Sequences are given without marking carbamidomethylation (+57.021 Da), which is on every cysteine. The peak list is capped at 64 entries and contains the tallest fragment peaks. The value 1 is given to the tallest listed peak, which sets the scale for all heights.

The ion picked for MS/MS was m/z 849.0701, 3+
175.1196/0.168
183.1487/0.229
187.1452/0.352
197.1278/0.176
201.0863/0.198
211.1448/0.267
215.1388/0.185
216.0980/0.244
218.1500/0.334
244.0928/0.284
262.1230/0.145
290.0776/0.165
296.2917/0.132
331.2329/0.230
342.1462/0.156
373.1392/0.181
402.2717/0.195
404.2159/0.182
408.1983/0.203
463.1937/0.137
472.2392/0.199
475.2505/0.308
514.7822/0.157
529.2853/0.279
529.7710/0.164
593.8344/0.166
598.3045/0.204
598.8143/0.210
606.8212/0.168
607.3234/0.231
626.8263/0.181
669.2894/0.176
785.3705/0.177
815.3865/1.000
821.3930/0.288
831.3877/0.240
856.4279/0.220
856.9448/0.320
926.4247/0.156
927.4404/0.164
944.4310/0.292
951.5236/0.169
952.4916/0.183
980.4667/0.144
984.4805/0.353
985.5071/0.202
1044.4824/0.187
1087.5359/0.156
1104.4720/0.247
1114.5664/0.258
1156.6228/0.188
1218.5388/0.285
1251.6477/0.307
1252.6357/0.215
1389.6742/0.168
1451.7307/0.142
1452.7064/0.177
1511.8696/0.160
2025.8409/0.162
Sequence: LTNEECSPYTVHYAYDTVALAK (prob. 90%)
Molecular formula: C113H169N27O38S; Share of listed intensity explained: 21%; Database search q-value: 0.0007; Protein: ABC-type transporter, periplasmic component (Rmet_3518, Q1LHI6); Position in protein: 134-155; Taxon: Cupriavidus metallidurans; Order not shown by the fragments: L1-T2, N3-E4, E5-S7, P8-Y9, T10-V11, A14-V18, A21-K22
Annotated peaks: a2 (187.1452); b2-18 (197.1278); b2 (215.1388); y2 (218.1500); y3 (331.2329); y4 (402.2717); y15^2 (856.4279); y9 (951.5236); y18^2 (1044.4824); y10 (1114.5664); y11 (1251.6477); y13 (1451.7307)

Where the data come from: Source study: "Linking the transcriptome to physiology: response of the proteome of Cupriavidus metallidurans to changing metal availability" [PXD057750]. This sample is of Cupriavidus metallidurans CH34 origin. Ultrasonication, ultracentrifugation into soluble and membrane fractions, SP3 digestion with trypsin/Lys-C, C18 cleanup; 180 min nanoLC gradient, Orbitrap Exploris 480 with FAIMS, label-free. Sample conditions: medium: Tris-buffered mineral salt medium with sodium gluconate. Digestion of the proteins employed trypsin. Run on Orbitrap Exploris 480, fragmented with HCD.